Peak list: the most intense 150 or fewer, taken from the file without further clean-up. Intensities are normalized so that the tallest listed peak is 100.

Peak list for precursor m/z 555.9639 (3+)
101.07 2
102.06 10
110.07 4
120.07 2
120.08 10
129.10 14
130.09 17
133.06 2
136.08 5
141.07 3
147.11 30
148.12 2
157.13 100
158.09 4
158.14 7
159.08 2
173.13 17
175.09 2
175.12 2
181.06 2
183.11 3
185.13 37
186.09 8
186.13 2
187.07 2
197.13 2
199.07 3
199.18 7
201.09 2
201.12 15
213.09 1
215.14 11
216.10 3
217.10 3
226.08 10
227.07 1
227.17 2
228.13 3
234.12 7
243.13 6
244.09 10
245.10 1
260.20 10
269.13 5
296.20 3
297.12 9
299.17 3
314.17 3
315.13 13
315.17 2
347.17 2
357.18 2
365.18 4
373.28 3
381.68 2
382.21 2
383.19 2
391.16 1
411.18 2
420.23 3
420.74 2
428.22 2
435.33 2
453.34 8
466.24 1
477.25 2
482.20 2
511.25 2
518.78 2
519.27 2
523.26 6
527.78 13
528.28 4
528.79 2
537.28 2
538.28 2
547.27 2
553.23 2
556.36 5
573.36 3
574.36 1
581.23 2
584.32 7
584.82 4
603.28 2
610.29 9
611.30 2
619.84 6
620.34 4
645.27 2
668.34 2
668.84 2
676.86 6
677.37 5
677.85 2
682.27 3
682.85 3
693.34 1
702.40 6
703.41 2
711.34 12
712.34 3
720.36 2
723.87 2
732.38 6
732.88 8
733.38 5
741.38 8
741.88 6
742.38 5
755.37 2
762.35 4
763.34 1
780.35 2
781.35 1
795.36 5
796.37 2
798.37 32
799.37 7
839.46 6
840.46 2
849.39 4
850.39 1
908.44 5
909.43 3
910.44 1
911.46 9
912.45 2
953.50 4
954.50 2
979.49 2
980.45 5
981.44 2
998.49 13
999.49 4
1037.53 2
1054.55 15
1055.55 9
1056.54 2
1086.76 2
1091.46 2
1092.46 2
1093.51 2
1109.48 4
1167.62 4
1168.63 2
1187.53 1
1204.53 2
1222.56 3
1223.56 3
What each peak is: 147.11: y1+ +K, 260.20: y2+ +I, 373.28: y3+ +L, 573.36: y5+ +AE, 702.40: y6+ +E, 839.46: y7+ +H, 420.23: y7++, 953.50: y8+ +N, 477.25: y8++, 1054.55: y9+ +T, 527.78: y9++, 584.32: y10++ +I, 619.84: y11++ +A, 676.86: y12++ +N, 741.38: y13++ +E, 185.13: b2+ +AL, 314.17: b3+ +E, 428.22: b4+ +N, 547.27: b10++, 129.10: y1-H2O+, 130.09: y1-NH3+, 1037.53: y9-NH3+, 518.78: y9-H2O++, 519.27: y9-NH3++, 668.34: y12-NH3++, 732.38: y13-H2O++, 411.18: b4-NH3+, 157.13: a2+, 158.09: internal-NA-CO, 186.09: internal-NA, 197.13: internal-IT-H2O, 199.18: internal-LI-CO, 201.09: internal-EA, 215.14: internal-IT, 216.10: internal-TN, 226.08: internal-EN-H2O, 227.17: internal-LI, 243.13: internal-LE, 244.09: internal-EN, 297.12: internal-ENA-H2O, 299.17: internal-NAI, 315.13: internal-ENA, 357.18: internal-LEN, 466.24: internal-ITNH, 482.20: internal-TNHE, 102.06: E immonium, 110.07: H immonium, 148.12: y1+ M+1, 158.14: a2+ M+1, 186.13: b2+ M+1, 245.10: internal-EN M+1, 420.74: y7++ M+1, 528.28: y9++ M+1, 574.36: y5+ M+1, 584.82: y10++ M+1, 620.34: y11++ M+1, 668.84: y12-NH3++ M+1, 677.37: y12++ M+1, 703.41: y6+ M+1, 732.88: y13-H2O++ M+1, 733.38: y13-H2O++ M+2, 741.88: y13++ M+1, 742.38: y13++ M+2, 954.50: y8+ M+1, 1055.55: y9+ M+1
Top candidate: ALENAITNHEAELIK
Chance of being right: 99%
Modified residues: none
Monoisotopic mass: 1664.8733 Da
Share of listed intensity explained: 60%
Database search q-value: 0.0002

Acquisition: Digestion was done with trypsin. MS/MS on Q Exactive HF, fragmentation by HCD.